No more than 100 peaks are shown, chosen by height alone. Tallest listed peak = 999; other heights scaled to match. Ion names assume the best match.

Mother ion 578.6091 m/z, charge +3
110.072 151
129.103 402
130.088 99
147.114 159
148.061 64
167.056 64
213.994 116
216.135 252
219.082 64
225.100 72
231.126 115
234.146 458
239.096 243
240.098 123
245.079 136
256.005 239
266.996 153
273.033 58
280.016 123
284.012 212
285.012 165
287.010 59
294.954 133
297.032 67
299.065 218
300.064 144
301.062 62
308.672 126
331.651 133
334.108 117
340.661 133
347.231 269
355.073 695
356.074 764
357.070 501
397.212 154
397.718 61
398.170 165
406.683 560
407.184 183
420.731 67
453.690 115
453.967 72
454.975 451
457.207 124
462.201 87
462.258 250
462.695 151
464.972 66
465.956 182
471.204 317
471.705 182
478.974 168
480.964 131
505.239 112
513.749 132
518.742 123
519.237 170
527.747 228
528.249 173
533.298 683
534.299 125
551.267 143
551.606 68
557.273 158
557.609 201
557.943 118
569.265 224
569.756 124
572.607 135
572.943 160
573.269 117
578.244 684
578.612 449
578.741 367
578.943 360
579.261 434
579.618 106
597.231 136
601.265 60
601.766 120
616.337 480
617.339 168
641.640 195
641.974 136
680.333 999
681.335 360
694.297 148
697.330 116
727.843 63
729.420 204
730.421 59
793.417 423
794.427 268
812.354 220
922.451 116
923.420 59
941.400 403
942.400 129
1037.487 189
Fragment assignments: 110.072: imm. H, 129.103: y1-H2O, 130.088: y1-NH3, 147.114: y1, 216.135: b2, 219.082: internal-M[Oxidation]A, 225.100: internal-HS, 234.146: y2, 245.079: internal-DE, 334.108: internal-M[Oxidation]AD, 347.231: y3, 397.212: y7²⁺, 397.718: y7²⁺ iso1, 398.170: b7-NH3²⁺, 406.683: b7²⁺, 407.184: b7²⁺ iso1, 462.201: b8-H2O²⁺, 462.258: y4, 462.695: b8-NH3²⁺, 471.204: b8²⁺, 471.705: b8²⁺ iso1, 518.742: b9-H2O²⁺, 527.747: b9²⁺, 528.249: b9²⁺ iso1, 533.298: y5, 534.299: y5 iso1, 557.273: precursor-CH4SO³⁺, 557.609: precursor-CH4SO³⁺ iso1, 557.943: precursor-CH4SO³⁺ iso2, 569.265: b5, 572.607: precursor-H2O³⁺, 572.943: precursor-H2O³⁺ iso1, 578.612: precursor³⁺, 578.943: precursor³⁺ iso1, 601.265: b10²⁺, 616.337: y6-CH4SO, 617.339: y6-CH4SO iso1, 680.333: y6, 681.335: y6 iso1, 694.297: b12²⁺, 697.330: b6, 729.420: y7-CH4SO, 730.421: y7-CH4SO iso1, 793.417: y7, 794.427: y7 iso1, 812.354: b7, 922.451: y8, 941.400: b8, 942.400: b8 iso1, 1037.487: y9
Potential peptides:
#1 SKHSEQDELM[Oxidation]ADISK, 99%
Modifications: oxidation on M10
Monoisotopic mass: 1732.7938 Da
Mass error: +6.7 ppm
Matched intensity: 56%
Protein's organism: Homo sapiens
Order not fixed by the main ion series: S1-K2, H3-E5

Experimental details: Organism: Homo sapiens. The digesting enzyme was trypsin. Frag. method: HCD.